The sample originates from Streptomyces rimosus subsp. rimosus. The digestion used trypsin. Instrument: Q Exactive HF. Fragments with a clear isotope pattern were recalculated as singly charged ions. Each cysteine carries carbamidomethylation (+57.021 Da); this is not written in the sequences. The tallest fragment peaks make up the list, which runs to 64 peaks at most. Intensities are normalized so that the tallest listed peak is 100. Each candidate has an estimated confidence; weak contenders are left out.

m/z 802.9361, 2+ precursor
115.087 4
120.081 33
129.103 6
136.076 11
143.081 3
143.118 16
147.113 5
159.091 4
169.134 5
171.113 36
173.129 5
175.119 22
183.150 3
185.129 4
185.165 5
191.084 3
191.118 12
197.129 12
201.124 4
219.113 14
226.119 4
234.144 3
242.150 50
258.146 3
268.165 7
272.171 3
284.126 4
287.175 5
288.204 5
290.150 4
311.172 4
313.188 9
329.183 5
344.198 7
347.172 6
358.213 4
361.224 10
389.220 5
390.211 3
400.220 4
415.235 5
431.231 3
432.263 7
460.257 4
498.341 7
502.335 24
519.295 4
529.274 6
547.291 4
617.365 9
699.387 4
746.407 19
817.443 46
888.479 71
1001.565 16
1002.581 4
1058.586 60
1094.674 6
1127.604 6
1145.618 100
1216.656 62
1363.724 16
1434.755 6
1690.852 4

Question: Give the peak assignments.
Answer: y1 at 175.119, y2 at 288.204, y4 at 502.335, y5 at 617.365, y6 at 746.407, y7 at 817.443, y8 at 888.479, y9 at 1001.565, y10 at 1058.586, y11 at 1145.618, y12 at 1216.656, y13 at 1363.724, y14 at 1434.755, b2 at 171.113, b3 at 242.150, b4 at 389.220, b5 at 460.257, b6 at 547.291, y11-18 at 1127.604, b6-18 at 529.274, b8-18 at 699.387, a2 at 143.118, a4 at 361.224, a5 at 432.263, a6 at 519.295, internal AA-28 at 115.087, internal AA at 143.081, internal LA at 185.129, internal AF-28 at 191.118, internal AF at 219.113, internal SGL at 258.146, internal AFA at 290.150, internal GLAA at 313.188, internal ASGL at 329.183, imm. F at 120.081

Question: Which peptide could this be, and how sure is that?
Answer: GLAFASGLAAEDTLLR
Conf.: 99%
Runners-up: none in contention

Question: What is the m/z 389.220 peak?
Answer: The peak at m/z 389.220 is the ion b4, which here means the first 4 residues (GLAF), charge 1+.